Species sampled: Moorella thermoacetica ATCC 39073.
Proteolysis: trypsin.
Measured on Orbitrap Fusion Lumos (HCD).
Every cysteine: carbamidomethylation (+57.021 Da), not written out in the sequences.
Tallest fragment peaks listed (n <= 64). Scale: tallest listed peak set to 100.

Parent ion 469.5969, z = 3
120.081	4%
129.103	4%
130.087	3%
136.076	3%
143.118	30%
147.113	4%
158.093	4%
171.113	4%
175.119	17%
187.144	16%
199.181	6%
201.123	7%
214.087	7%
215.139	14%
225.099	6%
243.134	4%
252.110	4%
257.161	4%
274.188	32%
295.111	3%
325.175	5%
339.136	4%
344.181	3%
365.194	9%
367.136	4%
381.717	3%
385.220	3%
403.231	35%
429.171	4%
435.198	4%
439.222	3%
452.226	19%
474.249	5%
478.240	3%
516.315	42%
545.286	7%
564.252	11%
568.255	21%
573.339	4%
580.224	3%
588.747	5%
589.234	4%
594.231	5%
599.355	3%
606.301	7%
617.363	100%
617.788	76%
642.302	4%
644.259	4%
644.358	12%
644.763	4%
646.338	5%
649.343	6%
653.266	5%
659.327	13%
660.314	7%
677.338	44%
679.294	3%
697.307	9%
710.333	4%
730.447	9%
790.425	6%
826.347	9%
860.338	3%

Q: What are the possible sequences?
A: INHSPGAITLEVR
Reliability: 0.99

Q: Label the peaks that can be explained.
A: 175.119 = y(1), 274.188 = y(2), 403.231 = y(3), 516.315 = y(4), 617.363 = y(5), 730.447 = y(6), 365.194 = b(3), 452.226 = b(4), 606.301 = b(6), 677.338 = b(7), 790.425 = b(8), 158.093 = y(1)-NH3, 257.161 = y(2)-NH3, 385.220 = y(3)-H2O, 599.355 = y(5)-H2O, 435.198 = b(4)-NH3, 659.327 = b(7)-H2O, 660.314 = b(7)-NH3, 649.343 = a(7), 187.144 = int(IT-CO), 215.139 = int(IT), 225.099 = int(HS), 243.134 = int(LE), 252.110 = int(NH), 344.181 = int(TLE)

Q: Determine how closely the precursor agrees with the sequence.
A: Theory gives m/z 469.5965; the error is then +0.8 ppm.

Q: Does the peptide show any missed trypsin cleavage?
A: No missed cleavages.

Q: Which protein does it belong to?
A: Xylose import ATP-binding protein XylG (xylG, Q2RGX2), residues 251 to 263.